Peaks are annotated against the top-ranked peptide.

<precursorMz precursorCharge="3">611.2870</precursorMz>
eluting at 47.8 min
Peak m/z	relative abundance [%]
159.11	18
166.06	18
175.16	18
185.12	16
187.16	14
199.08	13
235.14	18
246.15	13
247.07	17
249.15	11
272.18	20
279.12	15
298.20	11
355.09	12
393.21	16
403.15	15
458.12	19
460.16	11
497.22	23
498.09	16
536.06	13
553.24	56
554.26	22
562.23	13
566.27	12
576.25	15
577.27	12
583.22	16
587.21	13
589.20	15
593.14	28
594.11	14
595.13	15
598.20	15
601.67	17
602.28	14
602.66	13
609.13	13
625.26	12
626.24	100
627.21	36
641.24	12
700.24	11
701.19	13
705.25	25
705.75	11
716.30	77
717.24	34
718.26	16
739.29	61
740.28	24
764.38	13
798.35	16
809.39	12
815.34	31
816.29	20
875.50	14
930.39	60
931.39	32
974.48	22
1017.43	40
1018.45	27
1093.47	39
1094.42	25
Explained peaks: 175.16 y1, 246.15 y2, 393.21 y3, 553.24 y4, 716.30 y5, 815.34 y6, 930.39 y7, 1093.47 y8, 272.18 b2, 185.12 b3++, 497.22 b4, 249.15 b4++, 626.24 b5, 739.29 b6, 1017.43 b8, 798.35 y6-NH3, 554.26 y4 iso1, 627.21 b5 iso1, 717.24 y5 iso1, 740.28 b6 iso1, 816.29 y6 iso1, 931.39 y7 iso1, 1018.45 b8 iso1, 1094.42 y8 iso1
Best candidate: RN[Deamidated]PQELYDVYC[Carbamidomethyl]FAR - good, 95%
Modified residues: deamidation on N2 and carbamidomethylation on C11 | Elemental formula: C81H118N22O25S | Calculated monoisotopic mass: 1830.8359 Da | Mass error: +1.8 ppm | Matched intensity: 58% | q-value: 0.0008 | Protein: Neurocan core protein (NCAN, O14594) | Precursor neutral mass: 1830.839 Da

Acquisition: Sample: Homo sapiens. Sample details: material: post-mortem brain tissue. Proteolysis: trypsin. Peptides were fragmented with HCD and the spectra were recorded on Orbitrap Fusion Lumos. MS2 resolution: low (0.5 m/z tolerance).